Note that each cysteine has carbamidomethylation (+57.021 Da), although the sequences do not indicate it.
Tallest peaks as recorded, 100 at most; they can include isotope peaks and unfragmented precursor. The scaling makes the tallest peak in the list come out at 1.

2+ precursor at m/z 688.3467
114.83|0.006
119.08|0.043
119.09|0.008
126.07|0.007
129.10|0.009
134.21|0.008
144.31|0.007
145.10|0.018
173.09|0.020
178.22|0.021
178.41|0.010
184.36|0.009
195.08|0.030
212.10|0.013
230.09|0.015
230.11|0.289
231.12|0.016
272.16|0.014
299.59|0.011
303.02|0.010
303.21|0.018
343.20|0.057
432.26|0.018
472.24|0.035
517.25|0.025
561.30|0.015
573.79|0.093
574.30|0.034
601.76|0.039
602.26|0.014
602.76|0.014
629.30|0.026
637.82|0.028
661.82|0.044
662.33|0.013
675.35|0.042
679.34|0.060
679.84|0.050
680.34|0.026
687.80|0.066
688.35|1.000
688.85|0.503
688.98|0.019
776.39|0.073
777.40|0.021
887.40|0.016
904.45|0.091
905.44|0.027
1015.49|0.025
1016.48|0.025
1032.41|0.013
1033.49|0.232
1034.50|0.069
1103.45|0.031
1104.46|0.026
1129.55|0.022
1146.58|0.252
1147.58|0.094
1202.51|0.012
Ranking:
* TQIEQTNEERK	99%
PTMs: none; Calculated mass: 1374.6739 Da; Intensity explained: 82%; Observed mass: 1374.679 Da; Order taken from the database: R10-K11
Annotated peaks:
- 688.35: precursor^2
- 688.85: precursor^2+i
- 230.11: b2
- 1146.58: y9
- 1033.49: y8
- 1147.58: y9+i
- 573.79: y9^2
- 904.45: y7
- 776.39: y6
- 1034.50: y8+i
- 679.34: precursor-H2O^2
- 343.20: b3
- 675.35: y5
- 472.24: b4
- 574.30: y9^2+i
- 637.82: y10^2
- 629.30: y10-NH3^2
- 1015.49: y8-H2O
- 517.25: y8^2
- 1129.55: y9-NH3
- 303.21: y2
- 432.26: y3
- 231.12: b2+i
- 561.30: y4
- 212.10: b2-H2O
- 129.10: y1-H2O

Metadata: The protease here was trypsin. Acquisition: HCD on Orbitrap Fusion Lumos.